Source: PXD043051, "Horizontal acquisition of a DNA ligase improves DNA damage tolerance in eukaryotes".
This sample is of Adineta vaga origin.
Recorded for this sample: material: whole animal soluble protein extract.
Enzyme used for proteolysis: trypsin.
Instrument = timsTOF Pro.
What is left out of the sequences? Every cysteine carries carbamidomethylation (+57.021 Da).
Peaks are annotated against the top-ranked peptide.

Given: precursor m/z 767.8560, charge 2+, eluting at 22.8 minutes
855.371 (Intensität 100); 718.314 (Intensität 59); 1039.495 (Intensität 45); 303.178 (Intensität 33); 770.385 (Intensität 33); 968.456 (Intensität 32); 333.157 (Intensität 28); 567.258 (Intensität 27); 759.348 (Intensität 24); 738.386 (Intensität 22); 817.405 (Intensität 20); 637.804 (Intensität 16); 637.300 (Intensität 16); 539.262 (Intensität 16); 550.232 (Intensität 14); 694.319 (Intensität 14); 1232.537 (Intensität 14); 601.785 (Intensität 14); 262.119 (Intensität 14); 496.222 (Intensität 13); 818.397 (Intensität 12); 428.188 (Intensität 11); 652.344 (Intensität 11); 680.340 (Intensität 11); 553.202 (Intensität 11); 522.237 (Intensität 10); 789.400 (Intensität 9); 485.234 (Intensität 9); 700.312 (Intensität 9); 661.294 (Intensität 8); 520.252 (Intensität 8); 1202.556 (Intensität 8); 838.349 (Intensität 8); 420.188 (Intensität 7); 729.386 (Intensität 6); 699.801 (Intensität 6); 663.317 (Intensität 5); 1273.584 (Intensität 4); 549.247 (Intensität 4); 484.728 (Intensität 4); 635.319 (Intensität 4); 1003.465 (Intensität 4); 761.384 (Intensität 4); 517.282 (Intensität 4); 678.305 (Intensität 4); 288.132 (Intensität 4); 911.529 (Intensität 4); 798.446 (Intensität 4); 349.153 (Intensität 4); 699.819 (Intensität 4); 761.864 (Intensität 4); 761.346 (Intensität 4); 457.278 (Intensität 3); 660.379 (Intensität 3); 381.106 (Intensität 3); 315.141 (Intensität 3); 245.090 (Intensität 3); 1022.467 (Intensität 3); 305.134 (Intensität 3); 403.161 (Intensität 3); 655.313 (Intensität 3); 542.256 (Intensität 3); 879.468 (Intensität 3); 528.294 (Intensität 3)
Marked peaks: y2 = 303.178 | y5 = 661.294 | y6 = 718.314 | y7 = 855.371 | y7^2 = 428.188 | y8 = 968.456 | y8^2 = 484.728 | y9 = 1039.495 | y9^2 = 520.252 | y10 = 1202.556 | y10^2 = 601.785 | y11 = 1273.584 | y11^2 = 637.300 | y12^2 = 694.319 | b2 = 262.119 | b3 = 333.157 | b4 = 496.222 | b5 = 567.258 | b6 = 680.340 | b7 = 817.405 | b9 = 1003.465 | b11 = 1232.537 | y7-NH3 = 838.349 | y9-NH3 = 1022.467 | b2-NH3 = 245.090 | b3-H2O = 315.141 | b5-H2O = 549.247 | b5-NH3 = 550.232 | b6-NH3 = 663.317 | a5 = 539.262 | a6 = 652.344 | precursor-NH3^2 = 759.348 | internal NAY = 349.153 | internal NAYA = 420.188 | y11^2 M+1 = 637.804
Leading candidate: FNAYAIHGENDQR
Assignment confidence: 0.99
Modifications: none | Bonds covered: 10 of 12 | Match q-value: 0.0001 | Neutral mass: 1533.697 Da | Stretches of unproven order: N10-D11, Q12-R13